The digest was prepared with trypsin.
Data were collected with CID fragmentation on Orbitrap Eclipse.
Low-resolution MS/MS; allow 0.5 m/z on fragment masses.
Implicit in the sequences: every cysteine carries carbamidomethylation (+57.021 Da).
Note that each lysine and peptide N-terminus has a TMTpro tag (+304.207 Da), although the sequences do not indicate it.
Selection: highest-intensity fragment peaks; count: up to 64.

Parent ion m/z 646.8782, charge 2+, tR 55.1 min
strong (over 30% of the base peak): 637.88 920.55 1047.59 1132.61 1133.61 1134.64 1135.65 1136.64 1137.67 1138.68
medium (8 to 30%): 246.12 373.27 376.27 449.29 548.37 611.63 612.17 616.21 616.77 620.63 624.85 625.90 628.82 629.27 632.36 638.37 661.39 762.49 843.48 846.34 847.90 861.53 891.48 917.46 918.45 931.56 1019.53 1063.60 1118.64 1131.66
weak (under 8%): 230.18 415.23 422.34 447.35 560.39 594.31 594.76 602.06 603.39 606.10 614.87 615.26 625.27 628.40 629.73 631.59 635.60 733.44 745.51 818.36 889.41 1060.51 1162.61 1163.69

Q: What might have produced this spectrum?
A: GSVITVGEAR [99%]

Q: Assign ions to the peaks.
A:
246.12,y2
373.27,y7 2+
415.23,y4-NH3
449.29,b2
548.37,b3
615.26,y6-NH3
632.36,y6
637.88,precursor-H2O 2+
661.39,b4
745.51,y7
762.49,b5
843.48,b6-H2O
861.53,b6
931.56,y9
1047.59,b8
1118.64,b9

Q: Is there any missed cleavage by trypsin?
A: No site was missed.

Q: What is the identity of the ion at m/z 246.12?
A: Ion y2 is the peak at m/z 246.12: the last 2 residues (AR), charge 1+.

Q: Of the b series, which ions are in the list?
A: b2, b3, b4, b5, b6, b8 and b9.